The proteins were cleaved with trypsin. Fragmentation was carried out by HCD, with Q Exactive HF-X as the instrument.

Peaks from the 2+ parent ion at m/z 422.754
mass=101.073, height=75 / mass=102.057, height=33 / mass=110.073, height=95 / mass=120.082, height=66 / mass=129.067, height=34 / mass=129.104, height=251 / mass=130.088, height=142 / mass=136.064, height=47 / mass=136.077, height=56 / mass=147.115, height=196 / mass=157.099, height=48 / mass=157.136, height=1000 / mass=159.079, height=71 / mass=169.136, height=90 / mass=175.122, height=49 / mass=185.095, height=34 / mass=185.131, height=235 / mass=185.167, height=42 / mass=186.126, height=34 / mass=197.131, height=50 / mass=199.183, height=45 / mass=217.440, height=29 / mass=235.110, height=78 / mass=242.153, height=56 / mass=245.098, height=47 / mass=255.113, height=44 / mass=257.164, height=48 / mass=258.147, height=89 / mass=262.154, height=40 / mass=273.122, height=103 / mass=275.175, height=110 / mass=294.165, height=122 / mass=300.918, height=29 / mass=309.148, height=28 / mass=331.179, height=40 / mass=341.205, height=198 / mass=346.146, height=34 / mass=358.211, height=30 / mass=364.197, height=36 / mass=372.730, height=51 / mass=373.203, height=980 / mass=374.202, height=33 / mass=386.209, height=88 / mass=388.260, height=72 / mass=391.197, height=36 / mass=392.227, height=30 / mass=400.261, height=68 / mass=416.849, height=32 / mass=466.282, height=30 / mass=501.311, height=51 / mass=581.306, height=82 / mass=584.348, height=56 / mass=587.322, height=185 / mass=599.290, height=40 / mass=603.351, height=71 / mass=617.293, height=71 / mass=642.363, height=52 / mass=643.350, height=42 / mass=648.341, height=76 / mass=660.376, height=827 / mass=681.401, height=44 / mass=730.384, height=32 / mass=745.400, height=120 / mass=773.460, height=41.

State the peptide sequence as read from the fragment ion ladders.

Converting the precursor at m/z 422.754 (2+) to neutral mass gives 843.493 Da.

y ladder, read from the C-terminal end, beginning with water plus a proton (19.018):
y1 147.115: +128.097 = K
y2 275.175: +128.060 = Q
y3 388.260: +113.085 = L/I
y5 603.351: +215.091 = a gap, perhaps N + T, or Q + S
y6 660.376: +57.025 = G
y7 773.460: +113.084 = L/I
What remains between the final y ion and the whole peptide (MH+)? 71.04 = A

Starting from a proton (1.007), the b series reads from the N-terminus:
b2 185.131: +184.124 = a gap, perhaps A + L/I
b3 242.153: +57.022 = G

Partial sequence: ALG[gap 215.091]LQK. Mass does not tell L from I, so L stands for either.

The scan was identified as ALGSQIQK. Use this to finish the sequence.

215.091 = SQ (calculated 215.091)
Peptide mass: 843.481 Da (calculated).

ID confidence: 99%
Annotation: 157.14 (a2), 660.38 (y6), 129.10 (y1-H2O), 185.13 (b2), 147.12 (y1), 130.09 (y1-NH3), 275.18 (y2), 273.12 (int GSQ), 258.15 (y2-NH3), 386.21 (int LGSQ), 101.07 (Imm-Q), 388.26 (y3), 603.35 (y5), 242.15 (b3), 642.36 (y6-H2O), 257.16 (y2-H2O), 255.11 (int GSQ-H2O), 643.35 (y6-NH3), 773.46 (y7)